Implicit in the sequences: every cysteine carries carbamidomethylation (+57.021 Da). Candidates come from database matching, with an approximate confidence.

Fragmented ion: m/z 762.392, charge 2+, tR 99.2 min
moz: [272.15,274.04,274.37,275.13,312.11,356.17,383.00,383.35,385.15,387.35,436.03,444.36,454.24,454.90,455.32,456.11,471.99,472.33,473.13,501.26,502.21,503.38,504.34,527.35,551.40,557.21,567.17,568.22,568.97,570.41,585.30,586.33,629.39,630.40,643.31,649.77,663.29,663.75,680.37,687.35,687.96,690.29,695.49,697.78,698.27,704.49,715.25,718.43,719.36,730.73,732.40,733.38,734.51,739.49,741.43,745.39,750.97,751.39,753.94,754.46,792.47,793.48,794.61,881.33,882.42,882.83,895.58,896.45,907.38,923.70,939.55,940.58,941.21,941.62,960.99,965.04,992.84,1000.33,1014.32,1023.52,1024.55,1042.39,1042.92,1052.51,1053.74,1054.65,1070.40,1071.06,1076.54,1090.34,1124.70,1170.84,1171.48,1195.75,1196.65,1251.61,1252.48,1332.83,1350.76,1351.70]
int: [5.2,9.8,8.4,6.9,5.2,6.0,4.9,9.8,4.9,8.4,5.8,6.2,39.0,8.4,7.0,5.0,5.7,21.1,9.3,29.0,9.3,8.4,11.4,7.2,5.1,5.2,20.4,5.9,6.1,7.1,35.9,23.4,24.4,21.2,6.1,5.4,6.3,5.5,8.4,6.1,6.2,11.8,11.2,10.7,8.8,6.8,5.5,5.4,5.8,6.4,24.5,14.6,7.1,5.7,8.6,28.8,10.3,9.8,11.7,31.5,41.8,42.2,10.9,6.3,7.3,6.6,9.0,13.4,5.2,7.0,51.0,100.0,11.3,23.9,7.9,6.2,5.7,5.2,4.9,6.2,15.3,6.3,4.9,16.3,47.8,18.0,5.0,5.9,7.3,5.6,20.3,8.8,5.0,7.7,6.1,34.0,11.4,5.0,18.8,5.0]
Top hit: EAEAAIFYQNLVR
Certainty: firm
PTMs: none; Molecular formula: C69H106N18O21; Calculated mass: 1522.7780 Da; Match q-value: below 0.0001; Source protein: Pyruvate kinase (AB1Y20_006567, A0AB34IXT3); Position in protein: 954-966; Protein's organism: Prymnesium parvum; Precursor neutral mass: 1522.769 Da; Residues whose order the peaks leave open: E1-A5, L11-R13
What each peak is: b3-H2O = 312.11, y3 = 387.35, b5-H2O = 454.24, b5 = 472.33, y4 = 501.26, y4 13C = 502.21, b6 = 585.30, y5 = 629.39, b7 = 732.40, b7 13C = 733.38, y6 = 792.47, b8 = 895.58, y7 = 939.55, b9 = 1023.52, y8 = 1052.51

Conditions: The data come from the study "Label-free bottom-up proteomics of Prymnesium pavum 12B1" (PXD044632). organism=Prymnesium parvum. Conditions of this sample: strain: 12B1; material: lyophilized cell pellet; extract: tryptic peptides (urea/SDS lysate). The protease here was trypsin. Run on Orbitrap Fusion, fragmented with CID. Expect fragment mass errors of up to 0.5 m/z.